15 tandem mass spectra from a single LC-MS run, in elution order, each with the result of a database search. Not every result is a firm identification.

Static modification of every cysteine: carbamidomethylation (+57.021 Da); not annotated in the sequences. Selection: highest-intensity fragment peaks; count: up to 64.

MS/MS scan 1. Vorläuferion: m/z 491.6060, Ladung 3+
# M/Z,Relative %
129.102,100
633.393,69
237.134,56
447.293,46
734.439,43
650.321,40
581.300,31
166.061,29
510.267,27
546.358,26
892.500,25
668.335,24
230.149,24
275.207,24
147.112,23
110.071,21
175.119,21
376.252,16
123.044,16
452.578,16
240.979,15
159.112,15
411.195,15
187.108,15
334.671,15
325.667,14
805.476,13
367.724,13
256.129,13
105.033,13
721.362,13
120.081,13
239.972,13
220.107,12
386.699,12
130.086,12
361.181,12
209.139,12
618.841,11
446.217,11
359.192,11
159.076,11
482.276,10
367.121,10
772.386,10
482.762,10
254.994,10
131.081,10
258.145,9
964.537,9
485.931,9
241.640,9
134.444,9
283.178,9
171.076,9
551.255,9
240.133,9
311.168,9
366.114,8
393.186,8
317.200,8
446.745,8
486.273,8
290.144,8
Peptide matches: unidentified

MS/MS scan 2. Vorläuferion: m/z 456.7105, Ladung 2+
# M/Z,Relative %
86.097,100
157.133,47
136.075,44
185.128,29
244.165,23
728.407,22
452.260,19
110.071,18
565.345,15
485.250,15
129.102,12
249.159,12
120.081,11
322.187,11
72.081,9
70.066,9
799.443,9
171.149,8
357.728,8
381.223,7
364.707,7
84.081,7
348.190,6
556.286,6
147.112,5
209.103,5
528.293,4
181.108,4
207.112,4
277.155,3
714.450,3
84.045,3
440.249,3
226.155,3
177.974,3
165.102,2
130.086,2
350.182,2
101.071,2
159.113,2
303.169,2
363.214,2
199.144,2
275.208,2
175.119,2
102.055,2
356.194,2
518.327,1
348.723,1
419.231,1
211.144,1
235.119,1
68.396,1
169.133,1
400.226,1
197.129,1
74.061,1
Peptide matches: unassigned

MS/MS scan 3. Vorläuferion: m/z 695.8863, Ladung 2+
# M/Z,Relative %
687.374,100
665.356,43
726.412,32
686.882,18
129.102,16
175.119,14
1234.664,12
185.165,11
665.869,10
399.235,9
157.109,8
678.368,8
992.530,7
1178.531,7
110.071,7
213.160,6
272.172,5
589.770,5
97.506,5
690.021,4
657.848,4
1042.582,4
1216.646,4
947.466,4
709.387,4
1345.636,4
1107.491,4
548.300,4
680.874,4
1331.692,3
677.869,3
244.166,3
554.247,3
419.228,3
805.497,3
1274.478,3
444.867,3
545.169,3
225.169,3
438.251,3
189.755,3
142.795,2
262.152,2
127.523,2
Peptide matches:
#1 RLEVLDSTKSSR (prob. 0.99)
Modified residues: none
Molecular formula: C57H103N19O21
Explained intensity: 68%
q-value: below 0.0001
Peak identities:
175.119,y1
262.152,y2
665.356,y6
992.530,y9
1234.664,y11
399.235,b3
726.412,b6
1042.582,b9
1216.646,b11
157.109,y1-H2O
709.387,b6-NH3
686.882,parent-H2O++
687.374,parent-NH3++
185.165,internal VL-CO
213.160,internal VL

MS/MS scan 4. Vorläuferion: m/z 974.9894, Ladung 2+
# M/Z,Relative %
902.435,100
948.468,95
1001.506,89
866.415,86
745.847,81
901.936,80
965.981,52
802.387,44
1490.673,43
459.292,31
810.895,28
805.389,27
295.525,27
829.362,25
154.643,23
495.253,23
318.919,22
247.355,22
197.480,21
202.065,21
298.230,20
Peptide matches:
#1 FKRYESHPVCADLQAK (prob. 0.90)
Modified residues: only the fixed ones
Molecular formula: C86H133N25O25S
Explained intensity: 76%
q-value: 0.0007
Source protein: MICOS complex subunit MIC19 (CHCHD3, Q9NX63)
Protein positions: 174-189
Peak identities:
459.292,y4
805.389,y7
1001.506,y9
948.468,b7
1490.673,b12
745.847,b12++
802.387,b13++
866.415,b14++
901.936,b15++
965.981,parent-H2O++
902.435,b15++ iso1

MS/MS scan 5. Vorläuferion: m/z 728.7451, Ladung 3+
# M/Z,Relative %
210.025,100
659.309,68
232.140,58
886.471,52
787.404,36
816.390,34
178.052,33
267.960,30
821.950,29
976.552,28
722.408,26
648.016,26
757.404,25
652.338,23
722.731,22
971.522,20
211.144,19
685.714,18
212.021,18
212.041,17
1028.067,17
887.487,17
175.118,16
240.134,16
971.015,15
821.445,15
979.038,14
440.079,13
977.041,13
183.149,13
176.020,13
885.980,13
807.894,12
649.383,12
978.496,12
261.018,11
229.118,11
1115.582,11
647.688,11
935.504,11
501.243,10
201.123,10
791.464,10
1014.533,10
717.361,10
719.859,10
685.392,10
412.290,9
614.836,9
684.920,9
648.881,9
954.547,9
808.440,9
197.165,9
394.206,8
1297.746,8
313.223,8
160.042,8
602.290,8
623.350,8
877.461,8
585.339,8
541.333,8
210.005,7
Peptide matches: no peptide assigned
Part of the spectrum fits: KLAVEKGIDLTQVKGTGPDGR, charge 3, m/z 728.08; its peaks: y1 175.118, y2 232.140, b3 313.223, b4 412.290, y5 501.243, b5 541.333, y6 602.290, y7 659.309, y8 787.404, y9 886.471, y10 1014.533, y11 1115.582

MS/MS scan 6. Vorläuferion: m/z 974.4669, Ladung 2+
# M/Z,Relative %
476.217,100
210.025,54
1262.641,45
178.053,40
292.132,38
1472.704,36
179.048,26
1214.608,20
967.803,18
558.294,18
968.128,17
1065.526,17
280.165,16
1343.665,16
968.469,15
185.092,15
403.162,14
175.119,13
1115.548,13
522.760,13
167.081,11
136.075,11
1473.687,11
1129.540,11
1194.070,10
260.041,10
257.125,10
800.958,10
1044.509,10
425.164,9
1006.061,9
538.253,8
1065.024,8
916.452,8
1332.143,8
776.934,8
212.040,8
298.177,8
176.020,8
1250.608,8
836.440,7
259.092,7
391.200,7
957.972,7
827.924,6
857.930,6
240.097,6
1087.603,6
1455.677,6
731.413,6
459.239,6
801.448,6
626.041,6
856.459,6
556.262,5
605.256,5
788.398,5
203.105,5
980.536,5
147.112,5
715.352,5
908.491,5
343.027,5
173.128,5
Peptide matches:
#1 CVKAVTEGAQAVEEPSIC (prob. 0.90)
Modified residues: only the fixed ones
Molecular formula: C80H134N22O30S2
Explained intensity: 39%
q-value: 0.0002
Peak identities:
179.048,y1
292.132,y2
476.217,y4
605.256,y5
459.239,b4
788.398,b7
916.452,b9
1044.509,b10
522.760,b10++
1115.548,b11
1214.608,b12
1343.665,b13
1472.704,b14
1455.677,b14-NH3
257.125,internal GAQ
280.165,internal PSI-H2O
298.177,internal PSI

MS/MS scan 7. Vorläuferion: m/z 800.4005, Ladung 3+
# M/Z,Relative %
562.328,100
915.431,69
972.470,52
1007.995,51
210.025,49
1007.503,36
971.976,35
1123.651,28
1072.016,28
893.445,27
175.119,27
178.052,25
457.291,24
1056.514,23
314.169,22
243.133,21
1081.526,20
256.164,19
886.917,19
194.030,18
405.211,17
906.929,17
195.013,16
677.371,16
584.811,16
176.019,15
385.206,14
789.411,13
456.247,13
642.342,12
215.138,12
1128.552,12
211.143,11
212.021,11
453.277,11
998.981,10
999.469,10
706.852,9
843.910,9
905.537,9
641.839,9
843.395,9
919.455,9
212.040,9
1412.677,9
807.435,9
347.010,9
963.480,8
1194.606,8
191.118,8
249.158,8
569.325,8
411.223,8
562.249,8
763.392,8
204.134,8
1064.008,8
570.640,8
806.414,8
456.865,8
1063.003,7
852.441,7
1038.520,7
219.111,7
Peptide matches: no reliable match

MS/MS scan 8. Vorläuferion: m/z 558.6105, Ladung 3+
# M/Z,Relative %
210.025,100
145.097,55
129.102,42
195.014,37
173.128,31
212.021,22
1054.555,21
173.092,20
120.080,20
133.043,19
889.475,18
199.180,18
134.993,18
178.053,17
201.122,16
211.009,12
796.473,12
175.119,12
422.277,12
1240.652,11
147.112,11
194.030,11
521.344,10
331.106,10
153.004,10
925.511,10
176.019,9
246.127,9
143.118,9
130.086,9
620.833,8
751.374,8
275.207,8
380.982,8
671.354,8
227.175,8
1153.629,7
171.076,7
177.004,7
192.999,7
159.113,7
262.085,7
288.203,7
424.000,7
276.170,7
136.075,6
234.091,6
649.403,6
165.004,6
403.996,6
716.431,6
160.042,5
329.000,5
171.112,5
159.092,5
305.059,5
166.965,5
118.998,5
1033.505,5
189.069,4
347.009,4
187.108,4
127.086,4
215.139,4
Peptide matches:
#1 TACTSVEEFQVFKK (prob. 0.99)
Modified residues: only the fixed ones
Molecular formula: C74H116N18O24S
Explained intensity: 36%
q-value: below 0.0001
Source protein: Transcription termination factor 4, mitochondrial (MTERF4, Q7Z6M4)
Protein positions: 305-318
Peak identities:
147.112,y1
275.207,y2
422.277,y3
521.344,y4
649.403,y5
796.473,y6
925.511,y7
1054.555,y8
1153.629,y9
1240.652,y10
620.833,y10++
671.354,y11++
751.374,y12++
173.092,b2
129.102,y1-H2O
130.086,y1-NH3
145.097,a2
120.080,immonium F
133.043,immonium C(cam)

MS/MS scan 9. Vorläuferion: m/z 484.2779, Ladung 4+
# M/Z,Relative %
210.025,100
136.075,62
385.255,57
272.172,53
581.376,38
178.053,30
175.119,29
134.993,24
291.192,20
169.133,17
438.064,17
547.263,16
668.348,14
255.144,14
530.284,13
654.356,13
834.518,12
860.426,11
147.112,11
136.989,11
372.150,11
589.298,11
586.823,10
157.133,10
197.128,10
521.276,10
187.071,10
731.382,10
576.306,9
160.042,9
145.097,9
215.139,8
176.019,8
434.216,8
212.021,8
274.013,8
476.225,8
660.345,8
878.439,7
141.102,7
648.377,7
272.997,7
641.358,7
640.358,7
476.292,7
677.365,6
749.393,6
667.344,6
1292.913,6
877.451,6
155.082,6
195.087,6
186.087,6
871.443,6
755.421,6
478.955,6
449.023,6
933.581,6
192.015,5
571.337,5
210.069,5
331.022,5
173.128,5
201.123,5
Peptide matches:
#1 ELGHGALAEKALYPVIPR (prob. 0.90)
Modified residues: none
Molecular formula: C89H144N24O24
Explained intensity: 46%
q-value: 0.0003
Source protein: Polyribonucleotide nucleotidyltransferase 1, mitochondrial (PNPT1, Q8TCS8)
Protein positions: 447-464
Peak identities:
175.119,y1
272.172,y2
385.255,y3
581.376,y5
291.192,y5++
749.393,b8
878.439,b9
677.365,b13++
255.144,y2-NH3
476.225,b5-H2O
547.263,b6-H2O
660.345,b7-H2O
731.382,b8-H2O
860.426,b9-H2O
530.284,b11-H2O++
586.823,b12-H2O++
215.139,a2
169.133,internal PV-CO
195.087,internal GH
197.128,internal PV
136.075,immonium Y

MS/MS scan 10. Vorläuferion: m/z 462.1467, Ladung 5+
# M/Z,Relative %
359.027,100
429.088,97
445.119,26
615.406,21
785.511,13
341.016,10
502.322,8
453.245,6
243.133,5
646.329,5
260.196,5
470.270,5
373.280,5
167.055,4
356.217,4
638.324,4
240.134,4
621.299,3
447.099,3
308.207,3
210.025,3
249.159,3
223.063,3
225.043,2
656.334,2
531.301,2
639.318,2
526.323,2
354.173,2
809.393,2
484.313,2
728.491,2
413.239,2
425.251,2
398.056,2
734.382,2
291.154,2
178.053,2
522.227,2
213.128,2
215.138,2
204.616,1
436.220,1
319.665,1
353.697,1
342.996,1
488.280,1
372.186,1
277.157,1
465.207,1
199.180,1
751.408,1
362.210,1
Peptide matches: unidentified

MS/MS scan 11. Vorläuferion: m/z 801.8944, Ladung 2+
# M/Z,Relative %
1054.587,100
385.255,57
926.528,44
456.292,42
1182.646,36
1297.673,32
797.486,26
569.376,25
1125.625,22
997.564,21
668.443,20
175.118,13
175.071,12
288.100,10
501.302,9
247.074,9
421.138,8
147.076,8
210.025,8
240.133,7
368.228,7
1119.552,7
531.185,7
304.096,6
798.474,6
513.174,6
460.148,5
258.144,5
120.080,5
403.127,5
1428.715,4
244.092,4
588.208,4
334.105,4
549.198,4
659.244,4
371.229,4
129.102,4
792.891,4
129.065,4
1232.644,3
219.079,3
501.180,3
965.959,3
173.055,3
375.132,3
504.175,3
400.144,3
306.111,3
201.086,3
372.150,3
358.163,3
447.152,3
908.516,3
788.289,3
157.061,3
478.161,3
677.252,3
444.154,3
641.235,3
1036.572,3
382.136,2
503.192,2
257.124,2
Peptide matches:
#1 SSMDGAGAEEVLAPLR (prob. 0.99)
Modified residues: none
Molecular formula: C66H111N19O25S
Explained intensity: 86%
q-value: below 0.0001
Source protein: Glycine--tRNA ligase (GARS1, P41250)
Protein positions: 53-68
Peak identities:
175.118,y1
385.255,y3
456.292,y4
569.376,y5
668.443,y6
797.486,y7
926.528,y8
997.564,y9
1054.587,y10
1125.625,y11
1182.646,y12
1297.673,y13
1428.715,y14
175.071,b2
306.111,b3
421.138,b4
478.161,b5
549.198,b6
677.252,b8
368.228,y3-NH3
908.516,y8-H2O
1036.572,y10-H2O
157.061,b2-H2O
288.100,b3-H2O
403.127,b4-H2O
460.148,b5-H2O
531.185,b6-H2O
588.208,b7-H2O
659.244,b8-H2O
788.289,b9-H2O
147.076,a2
792.891,parent-H2O++
129.065,internal GA
173.055,internal DG
201.086,internal AE
219.079,internal SM
244.092,internal DGA
247.074,internal MD
257.124,internal GAGA
304.096,internal MDG
334.105,internal SMD
375.132,internal MDGA

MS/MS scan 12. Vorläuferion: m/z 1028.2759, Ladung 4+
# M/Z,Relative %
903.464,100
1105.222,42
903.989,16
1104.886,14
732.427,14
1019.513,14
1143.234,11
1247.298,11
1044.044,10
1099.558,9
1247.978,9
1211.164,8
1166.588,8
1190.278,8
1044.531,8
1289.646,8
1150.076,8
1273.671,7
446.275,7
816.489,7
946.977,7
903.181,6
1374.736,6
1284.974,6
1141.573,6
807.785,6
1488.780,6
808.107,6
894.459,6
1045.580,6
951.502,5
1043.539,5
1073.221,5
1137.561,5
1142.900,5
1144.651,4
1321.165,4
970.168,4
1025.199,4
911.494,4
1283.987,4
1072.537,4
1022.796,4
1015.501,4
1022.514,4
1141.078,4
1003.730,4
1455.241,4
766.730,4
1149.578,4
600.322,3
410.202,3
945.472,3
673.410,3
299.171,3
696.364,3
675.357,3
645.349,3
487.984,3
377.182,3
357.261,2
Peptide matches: no reliable match
Part of the spectrum fits: YSPGYNTEVGDKWIWLK, charge 2, m/z 1028.51; its peaks: y3 446.275, y8 1045.580, y9 1144.651, y11 1374.736, y12 1488.780

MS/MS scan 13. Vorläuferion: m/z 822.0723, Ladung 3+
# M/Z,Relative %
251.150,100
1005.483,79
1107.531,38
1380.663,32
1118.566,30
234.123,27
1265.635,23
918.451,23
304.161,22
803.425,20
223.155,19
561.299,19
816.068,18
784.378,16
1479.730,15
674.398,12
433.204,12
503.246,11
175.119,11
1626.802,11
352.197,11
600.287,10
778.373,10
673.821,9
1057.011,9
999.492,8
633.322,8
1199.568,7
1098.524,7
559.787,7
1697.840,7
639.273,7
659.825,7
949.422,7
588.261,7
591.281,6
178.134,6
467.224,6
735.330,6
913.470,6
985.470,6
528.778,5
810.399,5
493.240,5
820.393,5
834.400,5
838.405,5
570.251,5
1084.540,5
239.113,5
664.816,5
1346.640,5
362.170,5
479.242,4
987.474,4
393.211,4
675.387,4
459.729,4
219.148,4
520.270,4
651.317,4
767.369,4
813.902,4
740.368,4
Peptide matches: unidentified

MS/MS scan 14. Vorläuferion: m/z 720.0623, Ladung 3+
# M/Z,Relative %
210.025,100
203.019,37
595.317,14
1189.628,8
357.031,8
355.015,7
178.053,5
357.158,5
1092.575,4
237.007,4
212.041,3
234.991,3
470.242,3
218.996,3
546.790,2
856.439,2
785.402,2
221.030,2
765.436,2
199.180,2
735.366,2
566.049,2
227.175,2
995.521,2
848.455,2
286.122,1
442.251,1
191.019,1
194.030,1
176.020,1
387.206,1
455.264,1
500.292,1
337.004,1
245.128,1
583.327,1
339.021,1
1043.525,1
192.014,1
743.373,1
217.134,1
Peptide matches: unidentified

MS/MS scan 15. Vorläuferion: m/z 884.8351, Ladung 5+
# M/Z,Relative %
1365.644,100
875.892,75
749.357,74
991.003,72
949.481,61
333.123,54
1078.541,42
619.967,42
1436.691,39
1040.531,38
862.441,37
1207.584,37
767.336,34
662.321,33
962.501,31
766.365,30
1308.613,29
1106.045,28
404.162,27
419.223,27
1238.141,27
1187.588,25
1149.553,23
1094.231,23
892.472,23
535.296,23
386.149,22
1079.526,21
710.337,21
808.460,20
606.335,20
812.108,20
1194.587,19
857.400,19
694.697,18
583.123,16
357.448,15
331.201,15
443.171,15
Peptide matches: no peptide assigned

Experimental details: The study covers Homo sapiens and Mus musculus. Cleaved with trypsin. Instrument: Q Exactive.